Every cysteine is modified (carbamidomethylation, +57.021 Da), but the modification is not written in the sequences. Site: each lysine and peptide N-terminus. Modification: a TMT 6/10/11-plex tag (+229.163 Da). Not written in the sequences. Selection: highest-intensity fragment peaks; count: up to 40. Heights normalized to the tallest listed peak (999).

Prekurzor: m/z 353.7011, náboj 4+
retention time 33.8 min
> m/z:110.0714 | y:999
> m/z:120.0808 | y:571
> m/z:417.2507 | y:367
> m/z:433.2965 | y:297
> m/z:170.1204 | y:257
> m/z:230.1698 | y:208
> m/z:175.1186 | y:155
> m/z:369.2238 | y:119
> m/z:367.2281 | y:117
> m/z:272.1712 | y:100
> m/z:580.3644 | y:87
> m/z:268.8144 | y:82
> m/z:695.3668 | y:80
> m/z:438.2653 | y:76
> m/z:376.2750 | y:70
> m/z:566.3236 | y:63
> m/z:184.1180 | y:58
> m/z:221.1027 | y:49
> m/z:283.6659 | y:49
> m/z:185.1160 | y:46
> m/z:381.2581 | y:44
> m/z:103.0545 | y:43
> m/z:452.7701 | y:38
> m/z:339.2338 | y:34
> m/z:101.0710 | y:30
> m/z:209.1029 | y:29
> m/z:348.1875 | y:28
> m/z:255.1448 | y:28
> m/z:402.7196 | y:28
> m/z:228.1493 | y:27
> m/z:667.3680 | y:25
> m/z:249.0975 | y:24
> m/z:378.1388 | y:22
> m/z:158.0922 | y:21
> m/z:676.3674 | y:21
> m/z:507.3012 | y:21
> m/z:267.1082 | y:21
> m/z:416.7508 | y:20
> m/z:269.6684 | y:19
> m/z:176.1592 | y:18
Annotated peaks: Q immonium 101.0710, H immonium 110.0714, F immonium 120.0808, b1(2+) 184.1180, whole tag 230.1698, internal EH-H2O 249.0975, internal EH 267.1082, b3(2+) 283.6659, a1 339.2338, b4(2+) 348.1875, b1 367.2281, y1 376.2750, y2 433.2965, b2 438.2653, b3 566.3236, y3 580.3644, a4 667.3680, b4 695.3668
Top hit: HAQEHFGK [99%]
Modified residues: only the fixed ones | Chemical formula: C58[13C]8H100N16[15N]2O16 | Calculated monoisotopic mass: 1410.7774 Da | Mass error: -1.5 ppm | Explained intensity: 65% | Cleavages seen: 7 of 7 | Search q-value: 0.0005 | Stretches of unproven order: none

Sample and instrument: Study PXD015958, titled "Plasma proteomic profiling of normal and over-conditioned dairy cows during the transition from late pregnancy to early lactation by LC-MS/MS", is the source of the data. The sample derives from Bos taurus. Conditions of this sample: strain: Holstein; material: blood plasma. Protein digestion was performed with trypsin. The instrument in this experiment was Q Exactive Plus.